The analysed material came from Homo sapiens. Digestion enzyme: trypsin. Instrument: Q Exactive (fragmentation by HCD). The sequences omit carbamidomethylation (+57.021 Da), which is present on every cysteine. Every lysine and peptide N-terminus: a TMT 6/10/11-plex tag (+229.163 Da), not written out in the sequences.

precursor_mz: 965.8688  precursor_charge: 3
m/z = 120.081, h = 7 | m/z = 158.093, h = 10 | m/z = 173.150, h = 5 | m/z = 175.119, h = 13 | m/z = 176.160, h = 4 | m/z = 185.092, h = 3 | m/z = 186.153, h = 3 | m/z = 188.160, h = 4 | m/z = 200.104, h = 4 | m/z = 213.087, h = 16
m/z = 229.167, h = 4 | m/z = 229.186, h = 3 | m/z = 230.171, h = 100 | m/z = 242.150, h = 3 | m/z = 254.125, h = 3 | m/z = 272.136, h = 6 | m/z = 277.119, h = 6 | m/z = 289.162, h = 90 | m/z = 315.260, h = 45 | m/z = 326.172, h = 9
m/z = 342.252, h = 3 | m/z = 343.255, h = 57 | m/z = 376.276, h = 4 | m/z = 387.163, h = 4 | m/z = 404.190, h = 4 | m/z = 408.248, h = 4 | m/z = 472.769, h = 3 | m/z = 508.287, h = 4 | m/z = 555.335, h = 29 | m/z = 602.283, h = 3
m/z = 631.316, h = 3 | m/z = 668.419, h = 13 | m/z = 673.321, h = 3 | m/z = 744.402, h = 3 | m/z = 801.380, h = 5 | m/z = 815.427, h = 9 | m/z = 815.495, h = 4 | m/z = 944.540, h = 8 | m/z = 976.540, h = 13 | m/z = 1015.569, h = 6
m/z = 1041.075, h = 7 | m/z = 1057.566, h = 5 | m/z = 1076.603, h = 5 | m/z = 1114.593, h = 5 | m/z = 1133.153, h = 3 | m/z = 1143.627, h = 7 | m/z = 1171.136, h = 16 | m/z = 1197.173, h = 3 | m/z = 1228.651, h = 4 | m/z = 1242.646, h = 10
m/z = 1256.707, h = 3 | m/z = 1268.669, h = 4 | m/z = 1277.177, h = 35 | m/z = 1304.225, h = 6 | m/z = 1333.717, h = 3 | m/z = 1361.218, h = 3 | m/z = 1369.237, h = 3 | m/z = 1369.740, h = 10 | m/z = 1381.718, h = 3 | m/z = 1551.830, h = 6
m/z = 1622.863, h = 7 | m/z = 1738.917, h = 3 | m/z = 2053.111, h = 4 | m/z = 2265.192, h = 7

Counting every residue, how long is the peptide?
The peptide is 25 residues long.

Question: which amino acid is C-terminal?
Arginine, symbol R.

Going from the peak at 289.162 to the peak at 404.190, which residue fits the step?
A residue mass of 115.027, that of aspartate (D), matches the observed gap of 115.028.

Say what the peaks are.
y1 +R	175.119
y3 +GG	289.162
y4 +D	404.190
y6 +QV	631.316
y7 +L	744.402
y10 +LEA	1057.566
y12 +GQ	1242.646
y19++	976.540
y21++ +FE	1114.593
y22++ +I	1171.136
y23++ +D	1228.651
y24++ +P	1277.177
b1 +L	343.255
b3 +PD	555.335
b4 +I	668.419
b5 +F	815.495
b7 +EA	1015.569
b8 +Q	1143.627
b9 +I	1256.707
b18++	1076.603
b19++ +L	1133.153
b20++ +Q	1197.173
b22++ +VD	1304.225
y1-NH3	158.093
y3-NH3	272.136
y4-NH3	387.163
y13-NH3	1381.718
y15-NH3	1551.830
y16-NH3	1622.863
y24-NH3++	1268.669
a1	315.260
PD-CO internal	185.092
AQ internal	200.104
PD internal	213.087
QI internal	242.150
FE internal	277.119
PDI internal	326.172
PDIFE internal	602.283
PDIFEA internal	673.321
immonium F	120.081
tag ion	230.171

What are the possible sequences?
LPDIFEAQIAGLRGQLEALQVDGGR
Probability: 99%

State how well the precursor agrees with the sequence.
With a calculated m/z of 965.8678, the error comes to +1.0 ppm.